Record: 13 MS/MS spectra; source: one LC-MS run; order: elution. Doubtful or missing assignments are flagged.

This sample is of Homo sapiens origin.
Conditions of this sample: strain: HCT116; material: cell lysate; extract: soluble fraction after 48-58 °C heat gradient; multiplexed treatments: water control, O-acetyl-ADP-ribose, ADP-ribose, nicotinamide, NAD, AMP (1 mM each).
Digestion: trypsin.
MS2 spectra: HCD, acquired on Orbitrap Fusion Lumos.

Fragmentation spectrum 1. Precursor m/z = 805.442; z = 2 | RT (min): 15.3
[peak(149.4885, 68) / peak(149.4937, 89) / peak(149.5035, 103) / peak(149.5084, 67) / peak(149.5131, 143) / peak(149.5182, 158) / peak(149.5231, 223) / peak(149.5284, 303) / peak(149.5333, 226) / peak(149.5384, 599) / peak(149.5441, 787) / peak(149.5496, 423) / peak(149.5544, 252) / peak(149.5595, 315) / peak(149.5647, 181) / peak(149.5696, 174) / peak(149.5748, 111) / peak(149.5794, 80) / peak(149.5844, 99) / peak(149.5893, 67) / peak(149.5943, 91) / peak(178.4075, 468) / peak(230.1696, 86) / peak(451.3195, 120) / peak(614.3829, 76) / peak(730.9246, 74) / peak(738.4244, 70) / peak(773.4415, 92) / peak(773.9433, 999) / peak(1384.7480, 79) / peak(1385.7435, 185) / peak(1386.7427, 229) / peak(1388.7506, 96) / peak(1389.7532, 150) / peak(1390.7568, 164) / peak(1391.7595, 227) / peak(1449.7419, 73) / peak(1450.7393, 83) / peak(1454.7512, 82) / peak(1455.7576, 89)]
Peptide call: [TMTpro]-SNM[Oxidation]ETLYK[TMTpro]
Certainty: low, 40%
Precursor neutral mass: 1608.869 Da
Peak identities:
- y1, 451.3195
- y2, 614.3829
- p-CH4SO++, 773.4415

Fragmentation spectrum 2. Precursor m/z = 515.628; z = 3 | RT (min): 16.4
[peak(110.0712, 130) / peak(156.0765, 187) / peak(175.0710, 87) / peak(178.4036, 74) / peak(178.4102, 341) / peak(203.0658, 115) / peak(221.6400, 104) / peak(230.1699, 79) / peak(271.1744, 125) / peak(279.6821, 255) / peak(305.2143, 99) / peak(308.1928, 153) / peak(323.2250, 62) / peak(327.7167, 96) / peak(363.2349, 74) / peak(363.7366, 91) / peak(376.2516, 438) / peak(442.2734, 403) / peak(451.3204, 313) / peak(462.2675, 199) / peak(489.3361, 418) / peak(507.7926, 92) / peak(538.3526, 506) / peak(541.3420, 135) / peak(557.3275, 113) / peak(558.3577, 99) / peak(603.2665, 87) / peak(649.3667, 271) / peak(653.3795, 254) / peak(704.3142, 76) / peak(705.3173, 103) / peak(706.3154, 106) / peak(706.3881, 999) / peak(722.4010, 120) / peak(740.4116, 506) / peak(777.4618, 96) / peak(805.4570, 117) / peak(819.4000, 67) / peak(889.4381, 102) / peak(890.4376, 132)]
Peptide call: [TMTpro]-HVLALTGC[Carbamidomethyl]GPGR picked at isotope +3
Certainty: very high, 99%
Molecular formula: C60[13C]7H113N19[15N]2O18S
Protein match: Protein HGH1 homolog (HGH1, Q9BTY7)
Protein's organism: Homo sapiens
Precursor neutral mass: 1543.862 Da (M+3 peak)
Peak identities:
- y6, 603.2665
- y7, 704.3142
- b1, 442.2734
- b1++, 221.6400
- b2, 541.3420
- b2++, 271.1744
- b3++, 327.7167
- b4++, 363.2349
- imm(H), 110.0712
- whole tag, 305.2143
- b4++ iso1, 363.7366
- y7 iso1, 705.3173
- y7 iso2, 706.3154

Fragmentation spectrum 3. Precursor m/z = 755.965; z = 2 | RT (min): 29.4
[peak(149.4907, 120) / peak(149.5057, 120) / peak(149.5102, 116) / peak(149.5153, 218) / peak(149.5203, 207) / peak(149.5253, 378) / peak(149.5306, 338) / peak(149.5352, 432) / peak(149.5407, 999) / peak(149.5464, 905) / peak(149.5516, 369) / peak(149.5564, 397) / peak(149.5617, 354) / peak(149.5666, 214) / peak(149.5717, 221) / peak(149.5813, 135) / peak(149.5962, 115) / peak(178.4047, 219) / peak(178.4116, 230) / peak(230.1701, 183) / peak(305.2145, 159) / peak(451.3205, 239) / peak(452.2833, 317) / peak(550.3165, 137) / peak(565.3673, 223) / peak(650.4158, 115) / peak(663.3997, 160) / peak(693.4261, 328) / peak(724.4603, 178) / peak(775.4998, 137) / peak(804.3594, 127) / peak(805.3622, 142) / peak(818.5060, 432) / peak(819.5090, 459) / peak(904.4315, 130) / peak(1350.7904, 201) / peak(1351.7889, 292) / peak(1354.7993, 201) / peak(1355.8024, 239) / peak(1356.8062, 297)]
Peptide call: [TMTpro]-FIQPAAQK[TMTpro]
Certainty: high, 95%
Molecular formula: C58[13C]14H117N13[15N]4O17
Protein match: SWI/SNF-related matrix-associated actin-dependent regulator of chromatin subfamily A member 5 (SMARCA5, O60264)
Protein's organism: Homo sapiens
Precursor neutral mass: 1509.915 Da
Peak identities:
- y1, 451.3205
- y3, 650.4158
- y5, 818.5060
- b1, 452.2833
- b2, 565.3673
- b3, 693.4261
- whole tag, 305.2145

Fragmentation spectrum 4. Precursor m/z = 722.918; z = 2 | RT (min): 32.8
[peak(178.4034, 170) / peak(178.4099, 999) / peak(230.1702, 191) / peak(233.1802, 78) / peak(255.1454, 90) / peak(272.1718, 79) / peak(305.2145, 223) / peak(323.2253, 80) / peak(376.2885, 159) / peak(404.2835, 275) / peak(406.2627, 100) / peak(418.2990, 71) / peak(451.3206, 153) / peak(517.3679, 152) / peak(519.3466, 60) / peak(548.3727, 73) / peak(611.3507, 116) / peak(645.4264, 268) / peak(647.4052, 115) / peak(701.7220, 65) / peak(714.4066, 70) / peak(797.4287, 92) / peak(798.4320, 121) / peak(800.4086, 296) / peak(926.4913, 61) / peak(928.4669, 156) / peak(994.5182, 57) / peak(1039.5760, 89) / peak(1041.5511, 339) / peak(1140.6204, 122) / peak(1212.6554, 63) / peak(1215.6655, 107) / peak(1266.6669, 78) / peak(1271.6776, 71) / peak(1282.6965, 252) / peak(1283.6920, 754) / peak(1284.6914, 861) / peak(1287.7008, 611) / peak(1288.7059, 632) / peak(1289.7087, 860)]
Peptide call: [TMTpro]-VLQPLASC[Carbamidomethyl]PR
Certainty: moderate, 70%
Precursor neutral mass: 1443.821 Da
Peak identities:
- y2, 272.1718
- y7, 800.4086
- y8, 928.4669
- y9, 1041.5511
- b1, 404.2835
- b2, 517.3679
- b3, 645.4264
- y2-NH3, 255.1454
- a1, 376.2885
- p-NH3++, 714.4066
- whole tag, 305.2145

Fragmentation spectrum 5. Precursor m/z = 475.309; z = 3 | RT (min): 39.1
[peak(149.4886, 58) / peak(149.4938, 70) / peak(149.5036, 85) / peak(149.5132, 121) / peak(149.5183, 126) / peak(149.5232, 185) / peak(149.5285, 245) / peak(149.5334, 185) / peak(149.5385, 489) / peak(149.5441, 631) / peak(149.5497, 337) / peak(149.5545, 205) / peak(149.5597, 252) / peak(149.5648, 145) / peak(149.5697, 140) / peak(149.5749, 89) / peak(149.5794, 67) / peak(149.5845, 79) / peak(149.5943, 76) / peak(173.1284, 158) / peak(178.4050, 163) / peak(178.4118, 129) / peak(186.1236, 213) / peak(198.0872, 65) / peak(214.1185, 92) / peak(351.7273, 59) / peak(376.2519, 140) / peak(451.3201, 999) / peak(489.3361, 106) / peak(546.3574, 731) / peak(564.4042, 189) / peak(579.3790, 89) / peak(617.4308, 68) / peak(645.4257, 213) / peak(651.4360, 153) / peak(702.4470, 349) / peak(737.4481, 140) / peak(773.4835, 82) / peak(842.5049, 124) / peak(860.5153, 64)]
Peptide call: [TMTpro]-ALGVGASIK[TMTpro]
Certainty: very high, 99%
Molecular formula: C52[13C]14H116N12[15N]4O17
Protein match: Peroxisomal multifunctional enzyme type 2 (HSD17B4, P51659)
Protein's organism: Homo sapiens
Precursor neutral mass: 1422.905 Da
Peak identities:
- y1, 451.3201
- y2, 564.4042
- y3, 651.4360
- b1, 376.2519
- b2, 489.3361
- b3, 546.3574
- b4, 645.4257
- b5, 702.4470
- b6, 773.4835
- b7, 860.5153
- b7-H2O, 842.5049
- a4, 617.4308
- int(GVG), 214.1185

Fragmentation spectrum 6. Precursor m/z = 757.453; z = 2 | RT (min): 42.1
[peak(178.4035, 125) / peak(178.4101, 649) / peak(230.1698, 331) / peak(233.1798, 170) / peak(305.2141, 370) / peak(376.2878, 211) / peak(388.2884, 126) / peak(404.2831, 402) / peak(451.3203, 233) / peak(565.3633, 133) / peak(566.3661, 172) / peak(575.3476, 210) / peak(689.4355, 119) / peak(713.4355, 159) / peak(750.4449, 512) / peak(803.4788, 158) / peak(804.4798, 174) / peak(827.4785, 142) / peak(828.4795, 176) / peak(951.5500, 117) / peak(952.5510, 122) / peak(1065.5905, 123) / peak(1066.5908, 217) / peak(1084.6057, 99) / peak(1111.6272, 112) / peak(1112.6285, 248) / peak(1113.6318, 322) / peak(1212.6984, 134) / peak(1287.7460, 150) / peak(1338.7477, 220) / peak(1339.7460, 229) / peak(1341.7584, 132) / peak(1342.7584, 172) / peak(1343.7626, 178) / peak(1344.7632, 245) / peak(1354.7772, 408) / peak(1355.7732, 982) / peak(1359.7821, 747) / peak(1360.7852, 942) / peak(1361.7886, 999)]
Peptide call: [TMTpro]-VGNLNFNK[TMTpro]
Certainty: low, 45%
Precursor neutral mass: 1512.891 Da
Peak identities:
- y1, 451.3203
- y2, 565.3633
- b1, 404.2831
- b3, 575.3476
- a1, 376.2878
- whole tag, 305.2141

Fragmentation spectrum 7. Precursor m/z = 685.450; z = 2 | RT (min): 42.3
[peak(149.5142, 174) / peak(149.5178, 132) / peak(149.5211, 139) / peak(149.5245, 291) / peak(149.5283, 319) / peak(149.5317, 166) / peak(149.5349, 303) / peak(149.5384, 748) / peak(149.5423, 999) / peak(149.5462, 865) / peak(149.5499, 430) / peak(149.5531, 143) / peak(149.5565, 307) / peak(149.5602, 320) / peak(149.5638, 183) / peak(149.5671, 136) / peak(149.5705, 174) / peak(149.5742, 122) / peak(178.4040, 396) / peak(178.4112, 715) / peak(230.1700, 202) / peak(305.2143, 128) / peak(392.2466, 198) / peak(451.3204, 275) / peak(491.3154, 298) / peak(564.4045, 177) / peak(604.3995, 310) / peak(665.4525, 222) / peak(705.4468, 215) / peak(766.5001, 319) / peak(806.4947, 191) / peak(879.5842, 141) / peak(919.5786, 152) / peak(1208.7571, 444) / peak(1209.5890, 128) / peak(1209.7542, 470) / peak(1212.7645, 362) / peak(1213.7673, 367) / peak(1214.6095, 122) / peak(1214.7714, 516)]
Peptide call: [TMTpro]-SVITTLK[TMTpro]
Certainty: very high, 99%
Molecular formula: C50[13C]14H114N10[15N]4O17
Protein match: WD repeat and FYVE domain-containing protein 1 (WDFY1, Q8IWB7)
Protein's organism: Homo sapiens
Precursor neutral mass: 1368.885 Da
Peak identities:
- y1, 451.3204
- y2, 564.4045
- y3, 665.4525
- y4, 766.5001
- y5, 879.5842
- b1, 392.2466
- b2, 491.3154
- b3, 604.3995
- b4, 705.4468
- b5, 806.4947
- b6, 919.5786
- whole tag, 305.2143

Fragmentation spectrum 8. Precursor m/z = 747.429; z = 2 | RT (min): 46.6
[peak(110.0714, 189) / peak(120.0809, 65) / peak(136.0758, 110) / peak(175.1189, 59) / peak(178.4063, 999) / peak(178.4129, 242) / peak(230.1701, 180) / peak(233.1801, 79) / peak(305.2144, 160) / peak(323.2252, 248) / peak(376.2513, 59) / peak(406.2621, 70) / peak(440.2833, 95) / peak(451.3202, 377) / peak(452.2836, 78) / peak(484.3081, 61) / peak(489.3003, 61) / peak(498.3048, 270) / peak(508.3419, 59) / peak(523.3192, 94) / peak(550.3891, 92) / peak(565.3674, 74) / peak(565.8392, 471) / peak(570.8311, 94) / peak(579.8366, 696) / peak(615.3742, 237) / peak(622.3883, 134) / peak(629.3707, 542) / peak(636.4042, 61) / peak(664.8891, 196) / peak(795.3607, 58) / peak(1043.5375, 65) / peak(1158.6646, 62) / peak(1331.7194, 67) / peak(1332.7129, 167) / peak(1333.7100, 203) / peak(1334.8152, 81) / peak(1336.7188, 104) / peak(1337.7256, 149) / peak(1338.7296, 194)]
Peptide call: [TMTpro]-FLAYEDK[TMTpro]
Certainty: very low, 35%
Precursor neutral mass: 1492.843 Da
Peak identities:
- y1, 451.3202
- b1, 452.2836
- b2, 565.3674
- b3, 636.4042
- b6, 1043.5375
- imm(F), 120.0809
- imm(Y), 136.0758
- whole tag, 305.2144

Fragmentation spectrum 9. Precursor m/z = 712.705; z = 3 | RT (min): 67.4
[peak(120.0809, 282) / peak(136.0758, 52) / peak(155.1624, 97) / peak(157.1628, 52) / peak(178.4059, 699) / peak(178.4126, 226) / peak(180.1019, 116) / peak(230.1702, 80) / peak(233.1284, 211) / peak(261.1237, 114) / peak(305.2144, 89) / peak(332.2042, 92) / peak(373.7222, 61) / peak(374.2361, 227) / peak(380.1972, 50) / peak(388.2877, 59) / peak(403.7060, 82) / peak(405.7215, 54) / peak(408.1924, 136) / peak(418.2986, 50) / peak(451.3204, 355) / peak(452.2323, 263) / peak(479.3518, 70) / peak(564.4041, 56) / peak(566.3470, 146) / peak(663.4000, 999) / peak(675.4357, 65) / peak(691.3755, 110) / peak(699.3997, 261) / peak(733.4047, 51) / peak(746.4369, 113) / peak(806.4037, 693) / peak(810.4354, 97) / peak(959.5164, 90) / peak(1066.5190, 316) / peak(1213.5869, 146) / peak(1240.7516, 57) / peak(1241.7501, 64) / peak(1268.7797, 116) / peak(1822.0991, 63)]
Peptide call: [TMTpro]-C[Carbamidomethyl]P[Oxidation]LDPYFIM[Oxidation]PDK[TMTpro]
Certainty: moderate, 75%
Precursor neutral mass: 2135.093 Da
Peak identities:
- y1, 451.3204
- y2, 566.3470
- y3, 663.4000
- y3++, 332.2042
- y4, 810.4354
- y4++, 405.7215
- b3, 691.3755
- b4, 806.4037
- b6, 1066.5190
- b7, 1213.5869
- y4-CH4SO, 746.4369
- y4-CH4SO++, 373.7222
- int(PY-CO), 233.1284
- int(PY), 261.1237
- int(PYF), 408.1924
- imm(F), 120.0809
- imm(Y), 136.0758
- whole tag, 305.2144

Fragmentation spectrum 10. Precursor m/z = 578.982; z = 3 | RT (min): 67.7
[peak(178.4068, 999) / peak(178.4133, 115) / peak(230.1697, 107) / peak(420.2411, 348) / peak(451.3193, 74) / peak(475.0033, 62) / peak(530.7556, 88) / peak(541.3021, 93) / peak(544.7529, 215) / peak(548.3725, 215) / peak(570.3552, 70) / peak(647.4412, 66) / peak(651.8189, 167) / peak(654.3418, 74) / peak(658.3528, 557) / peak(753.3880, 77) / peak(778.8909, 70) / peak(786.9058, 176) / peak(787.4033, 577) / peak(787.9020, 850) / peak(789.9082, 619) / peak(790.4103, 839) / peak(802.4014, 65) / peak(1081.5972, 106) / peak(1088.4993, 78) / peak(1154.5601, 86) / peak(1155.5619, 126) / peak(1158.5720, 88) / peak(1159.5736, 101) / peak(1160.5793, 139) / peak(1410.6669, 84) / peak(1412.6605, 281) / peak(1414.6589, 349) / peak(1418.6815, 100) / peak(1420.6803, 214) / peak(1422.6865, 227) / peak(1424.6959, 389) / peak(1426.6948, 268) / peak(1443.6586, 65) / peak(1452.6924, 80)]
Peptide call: [TMTpro]-DSFPWEVPK[TMTpro] and a sodium ion in place of a proton (+21.982 Da), position not fixed by the fragments
Certainty: high, 90%
Protein match: S-adenosylmethionine synthase isoform type-2 (MAT2A, P31153)
Protein's organism: Homo sapiens
Precursor neutral mass: 1733.924 Da
Peak identities:
- y1, 451.3193
- y2, 548.3725
- y3, 647.4412
- y6, 1081.5972
- y6++, 541.3021
- y8++, 658.3528
- b1, 420.2411
- b3, 654.3418
- b6, 1088.4993

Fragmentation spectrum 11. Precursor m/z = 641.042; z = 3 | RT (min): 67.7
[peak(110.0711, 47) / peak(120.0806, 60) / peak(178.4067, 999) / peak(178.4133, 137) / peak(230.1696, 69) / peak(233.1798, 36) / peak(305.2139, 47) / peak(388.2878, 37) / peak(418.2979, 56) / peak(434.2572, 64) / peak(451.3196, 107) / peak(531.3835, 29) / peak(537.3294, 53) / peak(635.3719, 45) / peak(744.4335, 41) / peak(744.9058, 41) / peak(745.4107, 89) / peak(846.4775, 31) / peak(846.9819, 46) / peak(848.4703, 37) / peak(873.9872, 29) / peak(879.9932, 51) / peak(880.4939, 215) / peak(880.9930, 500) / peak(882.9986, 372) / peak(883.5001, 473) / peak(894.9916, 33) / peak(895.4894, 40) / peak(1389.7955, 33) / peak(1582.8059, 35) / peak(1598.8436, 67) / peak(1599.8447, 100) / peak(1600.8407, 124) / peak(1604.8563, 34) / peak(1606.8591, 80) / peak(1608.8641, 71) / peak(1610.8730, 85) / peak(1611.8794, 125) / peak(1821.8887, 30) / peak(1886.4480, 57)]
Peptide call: no confident match
Precursor neutral mass: 1920.104 Da

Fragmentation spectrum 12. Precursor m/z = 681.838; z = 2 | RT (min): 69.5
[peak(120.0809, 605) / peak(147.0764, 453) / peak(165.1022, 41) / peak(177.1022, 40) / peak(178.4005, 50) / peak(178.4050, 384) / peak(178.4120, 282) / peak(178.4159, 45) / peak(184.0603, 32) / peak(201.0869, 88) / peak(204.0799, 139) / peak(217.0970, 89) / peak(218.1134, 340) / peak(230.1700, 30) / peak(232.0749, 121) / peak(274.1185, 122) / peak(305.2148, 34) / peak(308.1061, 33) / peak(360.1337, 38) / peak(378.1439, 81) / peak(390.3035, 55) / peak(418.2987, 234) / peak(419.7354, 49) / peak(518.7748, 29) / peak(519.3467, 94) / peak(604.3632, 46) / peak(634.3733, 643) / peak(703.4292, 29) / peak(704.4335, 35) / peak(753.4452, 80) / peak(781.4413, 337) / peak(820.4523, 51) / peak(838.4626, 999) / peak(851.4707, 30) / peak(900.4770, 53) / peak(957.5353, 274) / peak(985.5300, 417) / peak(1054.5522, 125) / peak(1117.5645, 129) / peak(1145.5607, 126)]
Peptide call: [TMTpro]-LTDFGFC[Carbamidomethyl]AQ
Certainty: very high, 99%
Molecular formula: C55[13C]7H92N12[15N]2O18S
Precursor neutral mass: 1361.661 Da
Peak identities:
- y1, 147.0764
- y2, 218.1134
- y3, 378.1439
- b1, 418.2987
- b2, 519.3467
- b3, 634.3733
- b4, 781.4413
- b5, 838.4626
- b6, 985.5300
- b7, 1145.5607
- y2-NH3, 201.0869
- y3-H2O, 360.1337
- b5-H2O, 820.4523
- a1, 390.3035
- a4, 753.4452
- a6, 957.5353
- a7, 1117.5645
- int(C[Carbamidomethyl]A-CO), 204.0799
- int(C[Carbamidomethyl]A), 232.0749
- int(FC[Carbamidomethyl]), 308.1061
- imm(F), 120.0809
- whole tag, 305.2148

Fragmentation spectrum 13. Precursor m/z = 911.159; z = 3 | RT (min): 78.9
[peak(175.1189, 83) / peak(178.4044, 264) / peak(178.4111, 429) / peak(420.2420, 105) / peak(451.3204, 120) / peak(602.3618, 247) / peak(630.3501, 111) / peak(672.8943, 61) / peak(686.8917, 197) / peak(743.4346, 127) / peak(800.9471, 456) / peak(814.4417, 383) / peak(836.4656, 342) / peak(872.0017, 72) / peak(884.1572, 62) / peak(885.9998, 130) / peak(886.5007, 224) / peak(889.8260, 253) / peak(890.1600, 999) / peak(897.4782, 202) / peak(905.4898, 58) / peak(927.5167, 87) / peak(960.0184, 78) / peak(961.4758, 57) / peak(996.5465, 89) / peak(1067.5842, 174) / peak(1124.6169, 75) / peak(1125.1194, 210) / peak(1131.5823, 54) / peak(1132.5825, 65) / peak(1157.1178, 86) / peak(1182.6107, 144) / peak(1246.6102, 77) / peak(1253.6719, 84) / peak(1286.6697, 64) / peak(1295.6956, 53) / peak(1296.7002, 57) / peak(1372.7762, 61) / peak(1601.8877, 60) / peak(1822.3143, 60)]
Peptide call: [TMTpro]-DGRPIESLSLIDAVM[Oxidation]PDVVQTR
Certainty: high, 90%
Molecular formula: C111[13C]7H200N30[15N]2O39S
Precursor neutral mass: 2730.455 Da
Peak identities:
- y1, 175.1189
- y5, 602.3618
- y7, 814.4417
- y8, 961.4758
- y10, 1131.5823
- y11, 1246.6102
- b1, 420.2420
- b9++, 630.3501
- b10, 1372.7762
- b10++, 686.8917
- b11++, 743.4346
- b12++, 800.9471
- b13++, 836.4656
- b14++, 885.9998
- y8-CH4SO, 897.4782
- y9-CH4SO, 996.5465
- y10-CH4SO, 1067.5842
- y11-CH4SO, 1182.6107
- y12-CH4SO, 1295.6956
- p-CH4SO+++, 889.8260
- p-NH3+++, 905.4898
- b14++ iso1, 886.5007
- y10 iso1, 1132.5825
- y12-CH4SO iso1, 1296.7002